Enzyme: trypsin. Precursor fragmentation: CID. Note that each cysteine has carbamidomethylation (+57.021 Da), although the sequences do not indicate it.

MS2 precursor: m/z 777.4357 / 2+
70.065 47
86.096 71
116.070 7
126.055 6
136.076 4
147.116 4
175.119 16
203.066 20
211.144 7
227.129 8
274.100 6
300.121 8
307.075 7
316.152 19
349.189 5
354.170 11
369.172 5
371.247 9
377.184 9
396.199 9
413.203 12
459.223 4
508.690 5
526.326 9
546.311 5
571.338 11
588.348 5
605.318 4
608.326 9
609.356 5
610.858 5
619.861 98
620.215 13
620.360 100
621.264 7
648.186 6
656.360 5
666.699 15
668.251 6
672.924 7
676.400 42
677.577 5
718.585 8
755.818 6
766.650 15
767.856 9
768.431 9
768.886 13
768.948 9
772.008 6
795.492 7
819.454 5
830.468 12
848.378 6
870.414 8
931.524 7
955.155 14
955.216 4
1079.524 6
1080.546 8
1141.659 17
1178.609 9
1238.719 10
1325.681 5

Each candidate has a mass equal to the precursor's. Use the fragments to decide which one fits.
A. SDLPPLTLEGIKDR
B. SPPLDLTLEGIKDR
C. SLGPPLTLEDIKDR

A, that is, SDLPPLTLEGIKDR. Counting the matched b and y ions gives 12 for A, 4 for B and 1 for C.

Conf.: very high, 99%
Ion assignments: P immonium (70.07), L/I immonium (86.10), y(1) (175.12), b(2) (203.07), internal-LP (211.14), b(3) (316.15), b(4) (413.20), y(10) 2+ (571.34), y(5) (588.35), b(6)-H2O (605.32), y(11)-H2O 2+ (610.86), y(11) 2+ (619.86), y(11) 2+ 13C (620.36), y(12) 2+ (676.40), parent-H2O 2+ (768.43), b(8)-H2O (819.45), y(7) (830.47), y(8) (931.52), y(10) (1141.66), y(11) (1238.72)